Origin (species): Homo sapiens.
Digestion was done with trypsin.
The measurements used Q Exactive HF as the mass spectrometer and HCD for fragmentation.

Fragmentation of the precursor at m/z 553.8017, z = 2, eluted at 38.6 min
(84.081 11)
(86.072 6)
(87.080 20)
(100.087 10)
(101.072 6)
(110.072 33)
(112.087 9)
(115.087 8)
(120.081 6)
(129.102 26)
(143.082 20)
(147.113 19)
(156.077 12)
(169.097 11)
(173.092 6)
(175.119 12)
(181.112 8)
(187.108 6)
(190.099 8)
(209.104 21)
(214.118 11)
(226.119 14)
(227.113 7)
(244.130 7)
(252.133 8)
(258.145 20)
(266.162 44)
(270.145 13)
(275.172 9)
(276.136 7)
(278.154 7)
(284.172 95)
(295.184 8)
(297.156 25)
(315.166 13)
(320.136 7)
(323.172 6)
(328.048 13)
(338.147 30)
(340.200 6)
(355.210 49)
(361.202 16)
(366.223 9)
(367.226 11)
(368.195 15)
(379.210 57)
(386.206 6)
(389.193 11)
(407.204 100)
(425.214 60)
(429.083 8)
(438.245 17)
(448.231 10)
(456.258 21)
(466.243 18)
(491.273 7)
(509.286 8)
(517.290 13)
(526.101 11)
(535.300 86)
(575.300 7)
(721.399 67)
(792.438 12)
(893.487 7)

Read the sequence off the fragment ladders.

The precursor is at m/z 553.8017, its charge is 2+, and its neutral mass is 1105.589 Da.

The y-ion series, read from the C-terminus, with a start of 19.018 (water plus a proton):
y1 147.113: +128.095 = K
y2 284.172: +137.059 = H
y3 355.210: +71.038 = A
y4 456.258: +101.048 = T
y ion 721.399: +265.141 = possibly H + K (order not shown)
y ion 792.438: +71.039 = A
y ion 893.487: +101.049 = T
Last y ion to whole peptide (MH+): 213.11 = possibly G + R, or N + V (order not shown)

For the b series, read from the N-terminus and start from a proton (1.007):
b2 143.082: +142.075 = a gap consistent with A + A
b3 214.118: +71.036 = A
b4 315.166: +101.048 = T
b5 386.206: +71.040 = A

Together the steps give [gap 142.075]ATA[gap 265.141]TAHK, with each open stretch written as its mass.

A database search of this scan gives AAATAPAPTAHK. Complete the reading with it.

142.075: AA, 142.074 by calculation
265.141: PAP, 265.143 by calculation
Whole peptide: calculated 1105.588 Da, measured 1105.589.

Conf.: near certain
Marked peaks:
  147.113 y1 +K
  284.172 y2 +H
  355.210 y3 +A
  456.258 y4 +T
  721.399 y7 +PAP
  361.202 y7++
  792.438 y8 +A
  893.487 y9 +T
  143.082 b2 +AA
  214.118 b3 +A
  315.166 b4 +T
  386.206 b5 +A
  129.102 y1-H2O
  266.162 y2-H2O
  438.245 y4-H2O
  535.300 y5-H2O
  297.156 b4-H2O
  368.195 b5-H2O
  115.087 a2
  169.097 int(AP)
  173.092 int(AT)
  209.104 int(AH)
  226.119 int(AAT-H2O)
  244.130 int(AAT)
  252.133 int(TAP-H2O)
  270.145 int(TAP)
  407.204 int(PTAH)
  84.081 Imm-K-NH3
  110.072 Imm-H